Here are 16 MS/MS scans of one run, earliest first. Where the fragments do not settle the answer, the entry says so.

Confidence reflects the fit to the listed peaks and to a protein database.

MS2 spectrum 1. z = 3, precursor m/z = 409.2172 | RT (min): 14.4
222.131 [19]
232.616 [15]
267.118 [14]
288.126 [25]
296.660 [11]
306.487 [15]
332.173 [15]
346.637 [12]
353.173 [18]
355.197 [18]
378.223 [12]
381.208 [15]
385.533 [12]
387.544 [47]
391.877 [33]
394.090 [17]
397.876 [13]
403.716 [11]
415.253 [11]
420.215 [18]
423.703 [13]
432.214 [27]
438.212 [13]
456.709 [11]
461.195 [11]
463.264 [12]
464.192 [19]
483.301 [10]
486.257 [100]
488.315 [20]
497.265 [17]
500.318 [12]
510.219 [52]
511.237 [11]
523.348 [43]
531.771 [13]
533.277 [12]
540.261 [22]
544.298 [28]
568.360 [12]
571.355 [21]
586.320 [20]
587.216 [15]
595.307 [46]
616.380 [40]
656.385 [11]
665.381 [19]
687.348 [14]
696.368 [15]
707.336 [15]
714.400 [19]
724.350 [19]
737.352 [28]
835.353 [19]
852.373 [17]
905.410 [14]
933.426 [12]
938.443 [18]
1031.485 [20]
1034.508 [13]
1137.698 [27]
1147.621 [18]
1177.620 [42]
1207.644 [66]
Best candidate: unknown

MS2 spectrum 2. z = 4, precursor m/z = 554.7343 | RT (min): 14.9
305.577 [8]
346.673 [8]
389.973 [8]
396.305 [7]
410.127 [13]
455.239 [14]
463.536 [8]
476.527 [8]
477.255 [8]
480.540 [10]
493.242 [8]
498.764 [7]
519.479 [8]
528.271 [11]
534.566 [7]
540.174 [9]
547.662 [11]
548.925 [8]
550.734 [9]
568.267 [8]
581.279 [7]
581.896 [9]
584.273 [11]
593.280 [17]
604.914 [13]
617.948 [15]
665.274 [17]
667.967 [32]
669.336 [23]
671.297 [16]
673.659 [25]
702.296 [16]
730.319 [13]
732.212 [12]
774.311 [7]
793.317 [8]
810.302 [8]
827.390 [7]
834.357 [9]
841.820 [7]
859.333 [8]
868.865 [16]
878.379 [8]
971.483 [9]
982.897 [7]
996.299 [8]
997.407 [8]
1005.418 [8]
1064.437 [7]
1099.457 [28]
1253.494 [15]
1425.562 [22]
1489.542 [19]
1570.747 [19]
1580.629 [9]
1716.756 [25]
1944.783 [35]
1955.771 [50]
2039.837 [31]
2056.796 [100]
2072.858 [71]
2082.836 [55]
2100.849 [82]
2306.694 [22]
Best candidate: no confident match

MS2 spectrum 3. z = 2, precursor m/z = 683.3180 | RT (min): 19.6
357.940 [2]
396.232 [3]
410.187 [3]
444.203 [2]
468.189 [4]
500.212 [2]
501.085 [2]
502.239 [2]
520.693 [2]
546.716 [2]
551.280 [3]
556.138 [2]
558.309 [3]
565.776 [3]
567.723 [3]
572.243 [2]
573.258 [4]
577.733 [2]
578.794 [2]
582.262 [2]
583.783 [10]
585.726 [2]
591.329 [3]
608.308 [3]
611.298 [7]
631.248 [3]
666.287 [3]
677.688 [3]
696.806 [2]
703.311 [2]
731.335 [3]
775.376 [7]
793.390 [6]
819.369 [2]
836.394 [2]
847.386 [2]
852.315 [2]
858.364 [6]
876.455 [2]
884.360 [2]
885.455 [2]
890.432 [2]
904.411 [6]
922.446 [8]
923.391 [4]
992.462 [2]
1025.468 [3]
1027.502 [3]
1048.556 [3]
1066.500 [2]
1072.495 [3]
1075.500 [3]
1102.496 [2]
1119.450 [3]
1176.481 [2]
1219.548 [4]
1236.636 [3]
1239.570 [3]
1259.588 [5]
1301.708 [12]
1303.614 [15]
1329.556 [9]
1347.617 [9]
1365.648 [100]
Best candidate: unknown

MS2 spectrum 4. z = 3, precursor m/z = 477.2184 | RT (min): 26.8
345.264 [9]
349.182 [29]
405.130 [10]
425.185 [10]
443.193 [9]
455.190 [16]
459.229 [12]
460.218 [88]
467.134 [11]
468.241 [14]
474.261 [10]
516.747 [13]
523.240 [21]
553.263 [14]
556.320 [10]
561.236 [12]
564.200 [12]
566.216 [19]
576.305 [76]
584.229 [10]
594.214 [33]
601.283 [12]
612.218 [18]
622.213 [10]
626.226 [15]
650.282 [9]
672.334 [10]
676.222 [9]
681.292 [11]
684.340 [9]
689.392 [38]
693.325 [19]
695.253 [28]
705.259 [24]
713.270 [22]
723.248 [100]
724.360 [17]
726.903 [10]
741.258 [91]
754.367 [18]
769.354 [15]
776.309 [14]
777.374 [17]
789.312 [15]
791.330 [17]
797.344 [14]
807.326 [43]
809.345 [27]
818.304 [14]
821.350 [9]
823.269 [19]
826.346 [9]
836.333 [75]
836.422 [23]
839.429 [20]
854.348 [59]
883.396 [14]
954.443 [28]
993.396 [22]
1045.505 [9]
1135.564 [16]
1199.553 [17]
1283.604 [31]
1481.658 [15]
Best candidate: EVASNSELVQSSR + an aluminium ion in place of three protons (+23.958 Da) (site open) - 40%; alternatively anything else - 60%
Fragment ions: 349.18: y_3 +SSR; 576.31: y_5 +VQ; 689.39: y_6 +L; 601.28: y_11++; 741.26: b_7; 854.35: b_8 +L; 459.23: y_4-H2O; 460.22: y_4-NH3; 1283.60: y_12-NH3; 723.25: b_7-H2O; 836.33: b_8-H2O; 713.27: a_7; 826.35: a_8

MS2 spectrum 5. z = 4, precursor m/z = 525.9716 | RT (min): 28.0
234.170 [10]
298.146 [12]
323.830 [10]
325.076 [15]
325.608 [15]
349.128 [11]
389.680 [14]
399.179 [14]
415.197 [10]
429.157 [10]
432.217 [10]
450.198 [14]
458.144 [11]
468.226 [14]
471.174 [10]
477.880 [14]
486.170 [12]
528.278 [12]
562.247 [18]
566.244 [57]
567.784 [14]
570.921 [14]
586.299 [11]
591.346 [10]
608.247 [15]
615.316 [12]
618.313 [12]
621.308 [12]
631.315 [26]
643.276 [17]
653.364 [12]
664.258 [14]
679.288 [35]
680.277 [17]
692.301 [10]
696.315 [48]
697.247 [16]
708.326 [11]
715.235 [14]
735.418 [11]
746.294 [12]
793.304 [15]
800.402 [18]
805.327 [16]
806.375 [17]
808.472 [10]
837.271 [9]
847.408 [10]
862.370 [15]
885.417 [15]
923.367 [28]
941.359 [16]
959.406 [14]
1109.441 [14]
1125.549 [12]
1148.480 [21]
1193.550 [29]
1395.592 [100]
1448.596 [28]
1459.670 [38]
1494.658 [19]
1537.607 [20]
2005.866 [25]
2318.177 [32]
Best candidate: no confident match

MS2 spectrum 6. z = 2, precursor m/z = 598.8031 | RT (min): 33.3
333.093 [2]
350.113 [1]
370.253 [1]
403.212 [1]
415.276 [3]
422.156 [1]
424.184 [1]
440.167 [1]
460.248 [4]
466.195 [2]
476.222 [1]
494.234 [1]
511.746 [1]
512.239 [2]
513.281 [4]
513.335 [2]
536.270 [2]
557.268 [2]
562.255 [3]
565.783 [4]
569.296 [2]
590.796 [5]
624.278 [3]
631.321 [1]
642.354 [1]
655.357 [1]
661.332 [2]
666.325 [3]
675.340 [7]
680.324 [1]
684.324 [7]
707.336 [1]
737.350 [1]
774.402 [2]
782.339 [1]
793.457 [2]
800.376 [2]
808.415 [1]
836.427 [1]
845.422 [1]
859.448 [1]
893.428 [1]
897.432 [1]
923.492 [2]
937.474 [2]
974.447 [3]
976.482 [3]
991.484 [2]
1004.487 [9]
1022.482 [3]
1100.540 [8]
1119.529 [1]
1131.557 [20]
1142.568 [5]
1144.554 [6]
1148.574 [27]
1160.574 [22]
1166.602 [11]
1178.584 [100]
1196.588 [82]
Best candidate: no confident match

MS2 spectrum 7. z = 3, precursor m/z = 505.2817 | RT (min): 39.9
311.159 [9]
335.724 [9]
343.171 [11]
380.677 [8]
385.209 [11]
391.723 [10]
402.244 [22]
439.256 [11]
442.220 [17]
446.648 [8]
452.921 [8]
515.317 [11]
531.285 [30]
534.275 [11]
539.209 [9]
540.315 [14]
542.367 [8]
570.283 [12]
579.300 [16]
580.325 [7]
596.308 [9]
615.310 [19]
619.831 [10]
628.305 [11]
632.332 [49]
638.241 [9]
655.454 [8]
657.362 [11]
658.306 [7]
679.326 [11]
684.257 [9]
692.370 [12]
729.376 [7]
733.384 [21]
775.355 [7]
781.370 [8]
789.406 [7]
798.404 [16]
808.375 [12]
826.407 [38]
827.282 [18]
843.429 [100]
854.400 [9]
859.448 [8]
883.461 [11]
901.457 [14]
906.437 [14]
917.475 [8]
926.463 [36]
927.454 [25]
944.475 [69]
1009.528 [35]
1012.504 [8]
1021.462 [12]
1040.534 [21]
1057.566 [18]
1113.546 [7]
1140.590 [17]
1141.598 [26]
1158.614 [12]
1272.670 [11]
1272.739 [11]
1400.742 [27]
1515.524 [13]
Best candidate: LKNTLT[Dehydrated]QTTENLR - 60%; alternatively LKNTLTQT[Dehydrated]TENLR - 15%; alternatively anything else - 25%
Positional isomers that this scan does not fully resolve.
Fragment ions for the first candidate: 402.24: y_3 +NLR; 531.29: y_4 +E; 632.33: y_5 +T; 733.38: y_6 +T; 944.48: y_8 +T[Dehydrated]Q; 1057.57: y_9 +L; 1158.61: y_10 +T; 1400.74: y_12 +KN; 615.31: y_5-NH3; 843.43: y_7-H2O; 926.46: y_8-H2O; 927.45: y_8-NH3; 1040.53: y_9-NH3; 1140.59: y_10-H2O; 692.37: y_12-NH3++

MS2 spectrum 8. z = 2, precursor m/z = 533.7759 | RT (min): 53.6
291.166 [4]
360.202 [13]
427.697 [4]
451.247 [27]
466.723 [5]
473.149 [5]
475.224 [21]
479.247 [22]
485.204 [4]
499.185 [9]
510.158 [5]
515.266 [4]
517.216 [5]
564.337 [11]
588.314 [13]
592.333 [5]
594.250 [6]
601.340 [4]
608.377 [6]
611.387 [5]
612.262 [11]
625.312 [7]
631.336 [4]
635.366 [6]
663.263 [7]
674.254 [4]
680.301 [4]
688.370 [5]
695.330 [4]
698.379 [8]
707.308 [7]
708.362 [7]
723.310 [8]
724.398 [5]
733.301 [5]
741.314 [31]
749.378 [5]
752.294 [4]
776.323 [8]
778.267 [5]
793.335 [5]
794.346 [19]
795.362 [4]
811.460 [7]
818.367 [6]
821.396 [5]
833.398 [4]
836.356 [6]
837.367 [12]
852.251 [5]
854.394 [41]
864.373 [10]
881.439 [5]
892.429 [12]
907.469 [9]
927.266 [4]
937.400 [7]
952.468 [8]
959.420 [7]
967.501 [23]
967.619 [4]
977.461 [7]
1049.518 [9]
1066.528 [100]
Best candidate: VILEIDNAR with an aluminium ion in place of three protons (+23.958 Da) (unlocalised) - 90%
Fragment ions: 360.20: y_3 +NAR; 475.22: y_4 +D; 588.31: y_5 +I; 741.31: y_6 +E[Cation:Al]; 854.39: y_7 +L; 427.70: y_7++; 479.25: b_4; 592.33: b_5 +I; 821.40: b_7 +DN; 892.43: b_8 +A; 723.31: y_6-H2O; 837.37: y_7-NH3; 451.25: a_4; 564.34: a_5

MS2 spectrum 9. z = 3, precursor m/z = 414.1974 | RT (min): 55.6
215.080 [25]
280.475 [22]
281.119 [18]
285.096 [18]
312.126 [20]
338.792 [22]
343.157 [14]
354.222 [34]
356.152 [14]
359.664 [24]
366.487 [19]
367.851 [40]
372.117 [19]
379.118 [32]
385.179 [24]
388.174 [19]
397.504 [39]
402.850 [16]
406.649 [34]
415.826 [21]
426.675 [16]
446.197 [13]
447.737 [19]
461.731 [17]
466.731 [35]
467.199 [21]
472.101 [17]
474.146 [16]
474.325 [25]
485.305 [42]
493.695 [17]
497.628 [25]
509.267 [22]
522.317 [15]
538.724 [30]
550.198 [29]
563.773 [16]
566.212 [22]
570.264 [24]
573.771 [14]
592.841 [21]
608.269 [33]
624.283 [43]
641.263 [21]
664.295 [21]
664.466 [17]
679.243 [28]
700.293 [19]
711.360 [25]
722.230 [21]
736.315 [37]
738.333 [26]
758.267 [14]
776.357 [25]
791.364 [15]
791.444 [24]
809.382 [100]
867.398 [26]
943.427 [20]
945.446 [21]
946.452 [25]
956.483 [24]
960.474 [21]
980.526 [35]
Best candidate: NFGIGQDIQPK with an aluminium ion in place of three protons (+23.958 Da) (unlocalised) - 35%; alternatively anything else - 65%
Fragment ions: 485.31: y_4; 624.28: y_5 +D[Cation:Al]; 809.38: y_7 +GQ; 461.73: y_8++ +I; 563.77: y_10++ +FG; 791.36: y_7-H2O

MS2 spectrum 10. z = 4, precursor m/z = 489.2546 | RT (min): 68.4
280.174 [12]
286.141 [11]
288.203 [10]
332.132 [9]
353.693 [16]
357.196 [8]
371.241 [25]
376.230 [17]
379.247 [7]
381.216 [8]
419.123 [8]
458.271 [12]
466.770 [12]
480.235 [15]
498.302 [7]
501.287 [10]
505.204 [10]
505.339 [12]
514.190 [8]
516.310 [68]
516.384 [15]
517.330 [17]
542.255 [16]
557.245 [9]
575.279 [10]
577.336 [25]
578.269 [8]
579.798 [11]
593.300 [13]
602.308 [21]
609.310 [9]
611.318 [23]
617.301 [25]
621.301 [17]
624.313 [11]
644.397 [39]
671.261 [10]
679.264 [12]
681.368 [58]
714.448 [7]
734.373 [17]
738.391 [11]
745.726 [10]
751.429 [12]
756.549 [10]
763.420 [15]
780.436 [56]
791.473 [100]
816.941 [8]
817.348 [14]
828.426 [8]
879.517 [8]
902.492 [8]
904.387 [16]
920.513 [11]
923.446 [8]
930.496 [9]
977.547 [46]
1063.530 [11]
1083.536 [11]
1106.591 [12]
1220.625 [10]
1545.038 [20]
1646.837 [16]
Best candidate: LGHPDTLNQ[Deamidated]GEFKELVR - 45%; alternatively LGHPDTLN[Deamidated]QGEFKELVR - 45%
Positional isomers that this scan does not fully resolve.
Protein: Protein S100-A9 (S100A9, P06702) | Residues: 26-42 | Protein's organism: Homo sapiens
Fragment ions for the first candidate: 516.31: y_4; 644.40: y_5 +K; 791.47: y_6 +F; 920.51: y_7 +E; 977.55: y_8 +G; 1106.59: y_9 +Q[Deamidated]; 1220.63: y_10 +N; 1646.84: y_14; 621.30: b_6; 734.37: b_7 +L; 480.24: b_13+++; 498.30: y_4-H2O; 902.49: y_7-H2O; 602.31: y_10-NH3++; 280.17: a_3; 593.30: a_6

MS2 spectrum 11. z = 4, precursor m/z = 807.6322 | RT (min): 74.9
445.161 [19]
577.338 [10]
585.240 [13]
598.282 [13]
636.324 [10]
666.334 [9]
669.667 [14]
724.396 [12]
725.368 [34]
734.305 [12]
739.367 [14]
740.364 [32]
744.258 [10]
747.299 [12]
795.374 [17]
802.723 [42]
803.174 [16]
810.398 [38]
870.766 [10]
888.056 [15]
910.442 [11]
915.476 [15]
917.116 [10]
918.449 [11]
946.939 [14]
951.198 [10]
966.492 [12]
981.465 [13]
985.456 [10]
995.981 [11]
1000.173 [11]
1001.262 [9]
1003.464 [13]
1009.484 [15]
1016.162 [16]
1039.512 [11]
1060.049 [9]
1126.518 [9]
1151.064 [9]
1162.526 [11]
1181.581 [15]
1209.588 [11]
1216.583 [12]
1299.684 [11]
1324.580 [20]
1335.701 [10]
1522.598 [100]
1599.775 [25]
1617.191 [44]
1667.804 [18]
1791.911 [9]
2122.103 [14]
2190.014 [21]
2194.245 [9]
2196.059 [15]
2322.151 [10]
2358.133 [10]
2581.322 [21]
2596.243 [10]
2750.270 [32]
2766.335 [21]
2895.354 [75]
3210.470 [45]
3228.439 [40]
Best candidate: DAEEWFHTKSAELNKEVSTNTAM[Dioxidation]IQTSK - 25%; alternatively anything else - 75%
Fragment ions: 739.37: y_6; 810.40: y_7 +A; 666.33: y_18+++; 445.16: b_4; 1209.59: b_21++; 598.28: y_11-H2O++; 2766.34: y_24-NH3; 2895.35: y_25-NH3

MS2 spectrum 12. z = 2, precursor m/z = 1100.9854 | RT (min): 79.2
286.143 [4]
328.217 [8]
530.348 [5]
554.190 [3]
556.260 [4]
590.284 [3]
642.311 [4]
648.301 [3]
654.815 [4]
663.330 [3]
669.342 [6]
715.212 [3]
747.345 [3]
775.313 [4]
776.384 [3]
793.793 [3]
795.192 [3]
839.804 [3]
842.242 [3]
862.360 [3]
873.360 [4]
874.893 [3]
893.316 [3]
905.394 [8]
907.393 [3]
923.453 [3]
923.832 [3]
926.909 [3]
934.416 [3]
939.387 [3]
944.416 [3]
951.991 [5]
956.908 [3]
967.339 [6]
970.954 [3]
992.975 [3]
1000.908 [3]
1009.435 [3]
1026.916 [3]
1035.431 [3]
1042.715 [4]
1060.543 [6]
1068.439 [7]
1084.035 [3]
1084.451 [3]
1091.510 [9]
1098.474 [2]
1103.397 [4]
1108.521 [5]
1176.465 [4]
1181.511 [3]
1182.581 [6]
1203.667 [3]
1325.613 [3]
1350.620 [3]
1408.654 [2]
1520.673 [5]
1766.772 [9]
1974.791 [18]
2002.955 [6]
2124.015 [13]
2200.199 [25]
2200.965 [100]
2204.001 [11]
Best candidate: LLTETEDW[Dioxidation]LYEEGEDQAK - 35%; alternatively anything else - 65%
Fragment ions: 590.28: y_5; 905.39: y_8 +EEG; 1068.44: y_9 +Y; 1181.51: y_10 +L; 1974.79: y_16; 328.22: b_3 +LLT; 1035.43: y_17-H2O++; 669.34: b_6-H2O; 2200.97: parent

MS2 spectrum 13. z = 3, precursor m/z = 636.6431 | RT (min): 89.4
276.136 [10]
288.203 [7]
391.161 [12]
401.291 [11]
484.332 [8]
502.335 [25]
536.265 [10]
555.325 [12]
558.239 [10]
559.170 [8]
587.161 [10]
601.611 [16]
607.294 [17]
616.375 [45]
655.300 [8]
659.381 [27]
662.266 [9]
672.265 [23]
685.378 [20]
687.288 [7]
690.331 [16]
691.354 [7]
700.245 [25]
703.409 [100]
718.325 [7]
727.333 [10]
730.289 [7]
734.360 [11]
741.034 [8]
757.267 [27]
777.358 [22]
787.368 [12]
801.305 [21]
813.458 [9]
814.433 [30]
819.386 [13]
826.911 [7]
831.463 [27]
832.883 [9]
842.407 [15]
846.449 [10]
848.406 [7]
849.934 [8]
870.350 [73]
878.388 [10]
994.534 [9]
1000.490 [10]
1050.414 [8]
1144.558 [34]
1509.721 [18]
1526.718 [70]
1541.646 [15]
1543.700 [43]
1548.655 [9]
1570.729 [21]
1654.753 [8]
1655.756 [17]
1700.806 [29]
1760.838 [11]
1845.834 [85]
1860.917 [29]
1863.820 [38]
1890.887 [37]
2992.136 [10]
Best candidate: FQDGDLTLYQSNTILR, carrying an aluminium ion in place of three protons (+23.958 Da) at an undetermined site - 90%
Protein: Glutathione S-transferase P (GSTP1, P09211) | Residues: 56-71 | Protein's organism: Homo sapiens
Fragment ions: 288.20: y_2 +LR; 401.29: y_3 +I; 502.34: y_4 +T; 616.38: y_5 +N; 703.41: y_6 +S; 831.46: y_7 +Q; 994.53: y_8 +Y; 1760.84: y_15; 276.14: b_2 +FQ; 391.16: b_3 +D; 587.16: b_5 +GD[Cation:Al]; 700.25: b_6 +L; 801.31: b_7 +T; 484.33: y_4-H2O; 813.46: y_7-H2O; 814.43: y_7-NH3; 559.17: a_5

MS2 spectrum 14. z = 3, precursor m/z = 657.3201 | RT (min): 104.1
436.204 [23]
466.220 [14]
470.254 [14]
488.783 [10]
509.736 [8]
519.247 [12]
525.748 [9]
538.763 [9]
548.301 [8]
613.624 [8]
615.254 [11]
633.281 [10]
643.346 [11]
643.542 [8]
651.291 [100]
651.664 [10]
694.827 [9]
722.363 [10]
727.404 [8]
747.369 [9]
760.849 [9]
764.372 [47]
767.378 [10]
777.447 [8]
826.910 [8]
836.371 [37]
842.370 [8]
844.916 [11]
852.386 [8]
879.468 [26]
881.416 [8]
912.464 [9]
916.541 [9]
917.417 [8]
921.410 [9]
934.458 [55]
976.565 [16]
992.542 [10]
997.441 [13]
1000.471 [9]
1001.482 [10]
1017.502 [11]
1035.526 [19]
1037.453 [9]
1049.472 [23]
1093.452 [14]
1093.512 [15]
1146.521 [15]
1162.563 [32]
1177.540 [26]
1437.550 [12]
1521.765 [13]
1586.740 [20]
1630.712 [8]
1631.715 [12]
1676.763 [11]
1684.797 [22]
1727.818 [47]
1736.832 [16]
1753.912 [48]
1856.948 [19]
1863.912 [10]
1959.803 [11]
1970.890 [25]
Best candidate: LQVELDNVTGLLSQSDSK plus an aluminium ion in place of three protons (+23.958 Da), site not determined - 40%; alternatively anything else - 60%
Fragment ions: 436.20: y_4; 651.29: y_6 +SQ; 764.37: y_7 +L; 1035.53: y_10 +TGL; 470.25: b_4; 836.37: b_7 +LD[Cation:Al]N; 1093.51: b_10 +VTG; 1736.83: b_16; 633.28: y_6-H2O; 1017.50: y_10-H2O; 917.42: b_8-H2O; 651.66: parent-NH3+++

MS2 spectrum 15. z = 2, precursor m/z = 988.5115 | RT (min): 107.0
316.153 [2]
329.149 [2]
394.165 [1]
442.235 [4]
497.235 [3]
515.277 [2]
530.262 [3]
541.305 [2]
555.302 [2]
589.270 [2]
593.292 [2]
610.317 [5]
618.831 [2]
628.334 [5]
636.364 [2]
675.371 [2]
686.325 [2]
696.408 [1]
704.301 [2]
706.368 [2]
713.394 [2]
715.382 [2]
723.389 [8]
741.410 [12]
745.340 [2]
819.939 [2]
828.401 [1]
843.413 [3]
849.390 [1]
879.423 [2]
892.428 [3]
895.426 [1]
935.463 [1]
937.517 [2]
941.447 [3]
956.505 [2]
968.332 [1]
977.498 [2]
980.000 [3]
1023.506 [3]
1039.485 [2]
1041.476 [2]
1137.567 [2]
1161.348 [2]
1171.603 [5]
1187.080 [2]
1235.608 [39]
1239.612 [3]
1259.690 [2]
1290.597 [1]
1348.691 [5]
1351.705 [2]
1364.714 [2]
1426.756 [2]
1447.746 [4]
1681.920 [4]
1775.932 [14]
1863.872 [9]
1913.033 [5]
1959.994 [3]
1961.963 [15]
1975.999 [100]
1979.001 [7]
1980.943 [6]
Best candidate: ISVNN[Deamidated]VLPVFDNLM[Oxidation]QQK - 50%; alternatively ISVN[Deamidated]NVLPVFDNLM[Oxidation]QQK - 30%; alternatively anything else - 20%
Positional isomers that this scan does not fully resolve.
Protein: Cathepsin D (CTSD, P07339) | Residues: 206-222 | Protein's organism: Homo sapiens
Fragment ions for the first candidate: 892.43: y_7; 1039.49: y_8 +F; 1235.61: y_10 +PV; 1348.69: y_11 +L; 1447.75: y_12 +V; 1775.93: y_15 +VNN[Deamidated]; 628.33: b_6; 741.41: b_7 +L; 937.52: b_9 +PV; 1426.76: b_13; 713.39: y_6-CH4SO; 1171.60: y_10-CH4SO; 715.38: y_12-H2O++; 610.32: b_6-H2O; 956.51: parent-CH4SO++; 980.00: parent-NH3++

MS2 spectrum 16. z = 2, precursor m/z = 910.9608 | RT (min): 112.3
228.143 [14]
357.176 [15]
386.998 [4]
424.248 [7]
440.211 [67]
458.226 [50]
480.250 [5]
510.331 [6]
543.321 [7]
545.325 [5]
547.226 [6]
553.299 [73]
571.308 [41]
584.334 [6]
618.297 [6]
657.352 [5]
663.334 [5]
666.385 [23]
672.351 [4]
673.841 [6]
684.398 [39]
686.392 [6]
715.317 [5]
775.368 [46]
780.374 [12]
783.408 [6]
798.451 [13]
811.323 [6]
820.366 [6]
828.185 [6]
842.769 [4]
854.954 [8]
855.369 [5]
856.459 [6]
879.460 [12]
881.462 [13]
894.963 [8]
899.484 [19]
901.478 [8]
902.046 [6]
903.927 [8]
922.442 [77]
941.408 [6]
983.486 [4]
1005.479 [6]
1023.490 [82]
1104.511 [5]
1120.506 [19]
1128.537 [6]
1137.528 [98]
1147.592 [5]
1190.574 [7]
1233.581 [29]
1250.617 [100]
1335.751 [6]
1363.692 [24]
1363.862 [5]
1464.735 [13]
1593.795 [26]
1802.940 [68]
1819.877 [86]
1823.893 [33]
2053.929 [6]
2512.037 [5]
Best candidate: no confident match

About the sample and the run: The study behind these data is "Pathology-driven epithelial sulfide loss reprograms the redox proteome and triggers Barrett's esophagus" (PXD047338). The sample derives from Homo sapiens. The study examines protein persulfidation and total proteome changes in esophageal epithelium across healthy squamous, reflux-exposed (GERD) and metaplastic (Barrett's esophagus) tissue from patients. Experimental models altering hydrogen sulfide levels are also used. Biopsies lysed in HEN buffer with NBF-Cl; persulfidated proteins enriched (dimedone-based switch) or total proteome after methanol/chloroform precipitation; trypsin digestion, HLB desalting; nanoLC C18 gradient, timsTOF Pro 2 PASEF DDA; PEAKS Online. Conditions of this sample: material: esophageal biopsy. Peptides were generated by digestion with trypsin. Instrument | timsTOF Pro 2.